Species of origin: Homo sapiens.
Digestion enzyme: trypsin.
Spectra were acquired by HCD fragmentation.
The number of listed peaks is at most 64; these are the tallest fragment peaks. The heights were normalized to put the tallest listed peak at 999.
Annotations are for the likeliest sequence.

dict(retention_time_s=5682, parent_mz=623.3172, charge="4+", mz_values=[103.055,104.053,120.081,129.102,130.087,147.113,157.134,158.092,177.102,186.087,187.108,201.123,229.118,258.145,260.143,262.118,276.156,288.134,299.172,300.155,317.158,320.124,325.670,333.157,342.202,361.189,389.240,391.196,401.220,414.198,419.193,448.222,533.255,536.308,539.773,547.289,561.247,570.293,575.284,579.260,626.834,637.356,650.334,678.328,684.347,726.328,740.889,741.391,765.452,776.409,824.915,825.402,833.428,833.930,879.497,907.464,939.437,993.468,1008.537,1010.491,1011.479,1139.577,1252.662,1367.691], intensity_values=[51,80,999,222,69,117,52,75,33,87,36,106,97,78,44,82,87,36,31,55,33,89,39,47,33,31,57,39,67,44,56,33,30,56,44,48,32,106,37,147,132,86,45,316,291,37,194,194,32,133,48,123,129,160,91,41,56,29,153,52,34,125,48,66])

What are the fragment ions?
104.05 is Imm-M | 120.08 is Imm-F | 129.10 is y1-H2O | 130.09 is y1-NH3 | 147.11 is y1 | 158.09 is internal-NA-CO | 186.09 is internal-NA | 201.12 is internal-LD-CO | 229.12 is internal-LD | 258.15 is y2-H2O | 260.14 is b2 | 262.12 is internal-FN | 276.16 is y2 | 299.17 is internal-NAL | 300.16 is internal-ALD | 320.12 is internal-GFD | 333.16 is internal-FNA | 342.20 is internal-LDL | 361.19 is internal-VFN | 389.24 is y3 | 414.20 is internal-NALD | 419.19 is internal-GFDV | 448.22 is internal-KGFD | 536.31 is y4 | 561.25 is b5-H2O | 570.29 is y9^2 | 579.26 is b5 | 626.83 is y10^2 | 637.36 is y5 | 650.33 is a6 | 678.33 is b6 | 684.35 is y11^2 | 740.89 is y12^2 | 741.39 is y12^2 13C | 765.45 is y6 | 776.41 is y13^2 | 824.92 is y14-NH3^2 | 825.40 is b7 | 833.43 is y14^2 | 833.93 is y14^2 13C | 879.50 is y7 | 939.44 is b8 | 1008.54 is y8 | 1139.58 is y9 | 1252.66 is y10 | 1367.69 is y11

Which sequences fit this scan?
MKGFDVFNALDLMENKTFLEK - 99%

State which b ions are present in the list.
b2, b5, b6, b7 and b8.

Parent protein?
Glycylpeptide N-tetradecanoyltransferase 1 (NMT1, P30419), residues 444 to 464.